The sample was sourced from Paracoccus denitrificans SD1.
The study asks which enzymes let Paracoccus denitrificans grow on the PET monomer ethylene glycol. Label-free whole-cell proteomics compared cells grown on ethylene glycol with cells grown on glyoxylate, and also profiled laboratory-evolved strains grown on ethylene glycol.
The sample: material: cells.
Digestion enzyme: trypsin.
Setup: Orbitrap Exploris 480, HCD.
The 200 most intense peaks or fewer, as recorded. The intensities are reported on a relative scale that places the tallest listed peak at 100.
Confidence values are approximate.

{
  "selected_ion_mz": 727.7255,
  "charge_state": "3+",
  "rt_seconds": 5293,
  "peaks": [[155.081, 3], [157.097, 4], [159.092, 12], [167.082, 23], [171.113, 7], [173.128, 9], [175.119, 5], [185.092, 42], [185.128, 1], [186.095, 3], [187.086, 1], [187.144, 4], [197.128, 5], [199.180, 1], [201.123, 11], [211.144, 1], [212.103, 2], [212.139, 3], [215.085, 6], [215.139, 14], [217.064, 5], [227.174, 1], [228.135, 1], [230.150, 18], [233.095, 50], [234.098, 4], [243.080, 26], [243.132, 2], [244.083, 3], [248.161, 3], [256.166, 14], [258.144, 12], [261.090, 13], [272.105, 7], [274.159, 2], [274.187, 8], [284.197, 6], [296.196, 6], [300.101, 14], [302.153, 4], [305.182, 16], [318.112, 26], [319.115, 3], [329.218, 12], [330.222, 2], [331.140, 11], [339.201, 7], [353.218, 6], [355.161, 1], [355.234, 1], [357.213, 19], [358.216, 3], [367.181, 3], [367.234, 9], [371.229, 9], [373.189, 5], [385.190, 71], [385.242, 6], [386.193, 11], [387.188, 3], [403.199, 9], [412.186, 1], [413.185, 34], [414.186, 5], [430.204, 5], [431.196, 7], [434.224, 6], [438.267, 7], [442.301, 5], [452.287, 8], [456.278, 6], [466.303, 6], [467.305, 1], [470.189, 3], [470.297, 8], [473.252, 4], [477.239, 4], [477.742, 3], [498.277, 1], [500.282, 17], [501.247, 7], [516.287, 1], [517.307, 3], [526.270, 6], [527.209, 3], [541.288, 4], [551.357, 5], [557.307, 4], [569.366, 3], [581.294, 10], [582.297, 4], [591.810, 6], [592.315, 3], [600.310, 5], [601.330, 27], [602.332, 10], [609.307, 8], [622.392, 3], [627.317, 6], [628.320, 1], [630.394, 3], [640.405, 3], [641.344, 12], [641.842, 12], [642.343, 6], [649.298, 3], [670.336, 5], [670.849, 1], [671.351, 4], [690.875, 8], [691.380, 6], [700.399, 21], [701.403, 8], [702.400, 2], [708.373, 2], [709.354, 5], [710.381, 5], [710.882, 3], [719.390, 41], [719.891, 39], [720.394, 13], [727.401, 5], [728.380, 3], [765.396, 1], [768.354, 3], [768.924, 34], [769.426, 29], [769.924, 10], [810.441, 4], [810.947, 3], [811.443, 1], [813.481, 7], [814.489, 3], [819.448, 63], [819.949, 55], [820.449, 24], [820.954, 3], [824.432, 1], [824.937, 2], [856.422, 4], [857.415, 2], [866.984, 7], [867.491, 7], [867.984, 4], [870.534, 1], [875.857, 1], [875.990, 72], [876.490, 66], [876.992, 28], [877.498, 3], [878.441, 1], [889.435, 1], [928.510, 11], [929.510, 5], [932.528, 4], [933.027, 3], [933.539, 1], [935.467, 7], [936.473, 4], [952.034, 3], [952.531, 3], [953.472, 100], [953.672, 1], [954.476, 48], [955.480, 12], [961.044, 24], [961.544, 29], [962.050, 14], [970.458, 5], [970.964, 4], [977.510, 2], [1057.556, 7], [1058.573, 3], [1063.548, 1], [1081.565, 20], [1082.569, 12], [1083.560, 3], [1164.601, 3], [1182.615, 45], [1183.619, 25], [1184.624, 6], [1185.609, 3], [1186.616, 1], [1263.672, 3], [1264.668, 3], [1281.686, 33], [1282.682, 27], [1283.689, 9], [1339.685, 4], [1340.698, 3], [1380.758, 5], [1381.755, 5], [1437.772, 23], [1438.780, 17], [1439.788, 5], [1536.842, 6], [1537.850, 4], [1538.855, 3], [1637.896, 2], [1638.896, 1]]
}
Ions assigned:
248.161 → y2 +TK
305.182 → y3 +G
434.224 → y4 +E
581.294 → y5 +F
709.354 → y6 +Q
856.422 → y7 +F
953.472 → y8 +P
477.239 → y8++
1081.565 → y9 +K
541.288 → y9++
1182.615 → y10 +T
591.810 → y10++
1281.686 → y11 +V
641.344 → y11++
1380.758 → y12 +V
690.875 → y12++
1437.772 → y13 +G
719.390 → y13++
1536.842 → y14 +V
768.924 → y14++
1637.896 → y15 +T
819.448 → y15++
875.990 → y16++ +L
932.528 → y17++ +I
961.044 → y18++ +G
261.090 → b2 +EM
318.112 → b3 +G
431.196 → b4 +I
230.150 → y2-H2O
935.467 → y8-H2O
1063.548 → y9-H2O
1164.601 → y10-H2O
1263.672 → y11-H2O
710.381 → y13-H2O++
810.441 → y15-H2O++
866.984 → y16-H2O++
952.034 → y18-H2O++
243.080 → b2-H2O
300.101 → b3-H2O
413.185 → b4-H2O
526.270 → b5-H2O
627.317 → b6-H2O
233.095 → a2
403.199 → a4
157.097 → internal-VG
171.113 → internal-GI
173.128 → internal-TV-CO
187.144 → internal-LT-CO
197.128 → internal-LT-H2O
199.180 → internal-IL-CO
201.123 → internal-TV
215.139 → internal-LT
227.174 → internal-IL
256.166 → internal-VGV
258.144 → internal-TVG
284.197 → internal-GIL
302.153 → internal-MGI
329.218 → internal-VTK
355.234 → internal-VGVV
357.213 → internal-TVGV
371.229 → internal-LTVG
373.189 → internal-PFQ
385.242 → internal-GILT
649.298 → internal-PFQFE
234.098 → a2 isotope
244.083 → b2-H2O isotope
319.115 → b3 isotope
330.222 → internal-VTK isotope
358.216 → internal-TVGV isotope
414.186 → b4-H2O isotope
477.742 → y8++ isotope
582.297 → y5 isotope
592.315 → y10++ isotope
628.320 → b6-H2O isotope
641.842 → y11++ isotope
642.343 → y11++ 2nd isotope
691.380 → y12++ isotope
710.882 → y13-H2O++ isotope
719.891 → y13++ isotope
720.394 → y13++ 2nd isotope
769.426 → y14++ isotope
769.924 → y14++ 2nd isotope
810.947 → y15-H2O++ isotope
811.443 → y15-H2O++ 2nd isotope
819.949 → y15++ isotope
820.449 → y15++ 2nd isotope
820.954 → y15++ 3rd isotope
867.491 → y16-H2O++ isotope
876.490 → y16++ isotope
876.992 → y16++ 2nd isotope
877.498 → y16++ 3rd isotope
933.027 → y17++ isotope
936.473 → y8-H2O isotope
952.531 → y18-H2O++ isotope
954.476 → y8 isotope
955.480 → y8 2nd isotope
961.544 → y18++ isotope
962.050 → y18++ 2nd isotope
1082.569 → y9 isotope
1183.619 → y10 isotope
1184.624 → y10 2nd isotope
1264.668 → y11-H2O isotope
1282.682 → y11 isotope
1283.689 → y11 2nd isotope
1381.755 → y12 isotope
1438.780 → y13 isotope
1439.788 → y13 2nd isotope
1537.850 → y14 isotope
1538.855 → y14 2nd isotope
1638.896 → y15 isotope
Proposed peptide: EMGILTVGVVTKPFQFEGTK
ID confidence: secure, 99%
Modifications: none | Matched intensity: 73% | Bond coverage: 17 of 19 | Protein match: Cell division protein FtsZ (ftsZ, A1BAK7) | Protein positions: 128-147 | Species: Paracoccus denitrificans